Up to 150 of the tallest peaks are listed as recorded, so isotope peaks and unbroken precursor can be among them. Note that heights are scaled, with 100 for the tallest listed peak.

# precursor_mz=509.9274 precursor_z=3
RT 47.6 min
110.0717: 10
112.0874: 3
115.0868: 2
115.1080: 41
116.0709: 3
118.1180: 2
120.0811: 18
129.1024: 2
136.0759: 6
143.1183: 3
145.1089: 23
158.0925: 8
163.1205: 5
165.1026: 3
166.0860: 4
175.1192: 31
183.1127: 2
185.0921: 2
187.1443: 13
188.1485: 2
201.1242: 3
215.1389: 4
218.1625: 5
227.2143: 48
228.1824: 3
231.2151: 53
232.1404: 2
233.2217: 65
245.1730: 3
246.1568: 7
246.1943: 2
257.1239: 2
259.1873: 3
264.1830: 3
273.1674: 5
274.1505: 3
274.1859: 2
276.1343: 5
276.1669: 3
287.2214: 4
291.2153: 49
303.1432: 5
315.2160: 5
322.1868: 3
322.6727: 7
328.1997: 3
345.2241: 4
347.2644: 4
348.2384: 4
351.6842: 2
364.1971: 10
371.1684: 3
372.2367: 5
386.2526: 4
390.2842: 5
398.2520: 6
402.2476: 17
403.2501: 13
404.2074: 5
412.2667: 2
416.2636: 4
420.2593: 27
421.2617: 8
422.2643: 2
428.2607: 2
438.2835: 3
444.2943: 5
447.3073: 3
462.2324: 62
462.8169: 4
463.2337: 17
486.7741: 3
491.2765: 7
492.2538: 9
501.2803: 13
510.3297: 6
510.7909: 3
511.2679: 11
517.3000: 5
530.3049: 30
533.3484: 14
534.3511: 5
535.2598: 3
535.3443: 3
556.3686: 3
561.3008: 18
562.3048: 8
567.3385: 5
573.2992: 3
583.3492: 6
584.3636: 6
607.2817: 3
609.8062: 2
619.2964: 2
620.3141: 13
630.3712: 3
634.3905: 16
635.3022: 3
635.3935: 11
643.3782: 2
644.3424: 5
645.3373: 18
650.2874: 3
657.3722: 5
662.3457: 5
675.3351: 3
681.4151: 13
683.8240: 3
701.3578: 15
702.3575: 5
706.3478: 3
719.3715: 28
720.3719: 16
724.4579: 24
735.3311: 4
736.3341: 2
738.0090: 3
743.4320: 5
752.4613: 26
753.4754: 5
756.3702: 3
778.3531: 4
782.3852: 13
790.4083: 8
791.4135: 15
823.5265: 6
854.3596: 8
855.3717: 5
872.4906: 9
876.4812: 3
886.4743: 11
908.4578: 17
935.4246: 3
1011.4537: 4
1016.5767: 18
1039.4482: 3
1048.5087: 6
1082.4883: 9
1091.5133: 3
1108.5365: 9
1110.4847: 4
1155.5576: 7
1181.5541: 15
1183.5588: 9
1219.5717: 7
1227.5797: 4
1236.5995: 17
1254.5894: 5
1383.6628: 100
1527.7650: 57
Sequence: [+144.1021]-FQAEIQDGQAVR with a sodium ion in place of a proton (+21.982 Da); the site is not settled - low
Interpreted peaks:
- imm. R-NH3, 112.0874
- tag reporter, 115.1080
- imm. F, 120.0811
- cleaved tag, 145.1089
- y1-NH3+, 158.0925
- y1+, 175.1192
- a1+, 264.1830
- y2+, 274.1859
- y3-NH3+, 328.1997
- y3+, 345.2241
- b3+, 491.2765
- y5+, 530.3049
- y6+, 645.3373
- y7-NH3+, 756.3702
- y8+, 886.4743
- y10-NH3+, 1091.5133
- y10+, 1108.5365
- a9+, 1155.5576
- b9+, 1183.5588
- y11-NH3+, 1219.5717
- y11+, 1236.5995
- b10+, 1254.5894
- parent+, 1527.7650

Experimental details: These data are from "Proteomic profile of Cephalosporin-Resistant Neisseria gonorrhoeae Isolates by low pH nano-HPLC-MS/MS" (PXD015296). The sample analysed here came from Neisseria gonorrhoeae. The sample: material: cells; medium: GC agar; time: 20 h growth; extract: whole-cell lysate, tryptic peptides; itraq channels: reference strain ATCC 49226 (114) and three cephalosporin-resistant clinical isolates (115, 116, 117). Protease: trypsin. Instrument: Q Exactive.